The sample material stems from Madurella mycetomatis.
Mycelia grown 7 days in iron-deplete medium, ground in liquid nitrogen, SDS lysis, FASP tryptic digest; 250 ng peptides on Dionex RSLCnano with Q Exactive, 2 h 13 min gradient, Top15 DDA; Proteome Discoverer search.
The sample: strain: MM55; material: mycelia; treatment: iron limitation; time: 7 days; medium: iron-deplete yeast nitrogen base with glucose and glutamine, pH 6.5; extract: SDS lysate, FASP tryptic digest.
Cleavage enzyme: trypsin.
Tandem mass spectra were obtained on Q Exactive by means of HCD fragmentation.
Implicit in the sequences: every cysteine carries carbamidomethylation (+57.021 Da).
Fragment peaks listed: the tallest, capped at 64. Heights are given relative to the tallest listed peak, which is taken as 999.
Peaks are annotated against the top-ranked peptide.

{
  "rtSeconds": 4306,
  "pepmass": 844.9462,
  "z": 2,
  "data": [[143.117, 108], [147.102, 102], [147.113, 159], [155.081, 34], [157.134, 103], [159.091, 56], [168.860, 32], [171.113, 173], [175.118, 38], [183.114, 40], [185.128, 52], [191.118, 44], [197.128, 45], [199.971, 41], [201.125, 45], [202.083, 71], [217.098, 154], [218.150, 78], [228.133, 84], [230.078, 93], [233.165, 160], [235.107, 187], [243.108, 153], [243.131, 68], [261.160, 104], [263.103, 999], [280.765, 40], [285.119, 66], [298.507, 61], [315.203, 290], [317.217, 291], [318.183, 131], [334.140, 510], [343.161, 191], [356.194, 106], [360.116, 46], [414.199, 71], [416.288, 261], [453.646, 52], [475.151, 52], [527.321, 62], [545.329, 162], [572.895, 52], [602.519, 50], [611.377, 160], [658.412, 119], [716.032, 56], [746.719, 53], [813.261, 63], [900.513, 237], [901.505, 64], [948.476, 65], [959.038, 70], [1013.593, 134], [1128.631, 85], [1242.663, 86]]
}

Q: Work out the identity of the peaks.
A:
143.117: internal GI-CO
147.113: y1+
157.134: internal AL-CO
171.113: internal GI
185.128: internal AL
202.083: internal ND-CO
228.133: internal LN
230.078: internal ND
235.107: a2+
243.108: internal NQ
243.131: internal LE
263.103: b2+
317.217: y3+
334.140: b3+
343.161: internal LND
356.194: internal INQ
414.199: internal DALN
416.288: y4+
527.321: y5-H2O+
545.329: y5+
658.412: y6+
900.513: y8+
1013.593: y9+
1128.631: y10+
1242.663: y11+

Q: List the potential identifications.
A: FDALNDINQLEVGIK, probability 0.99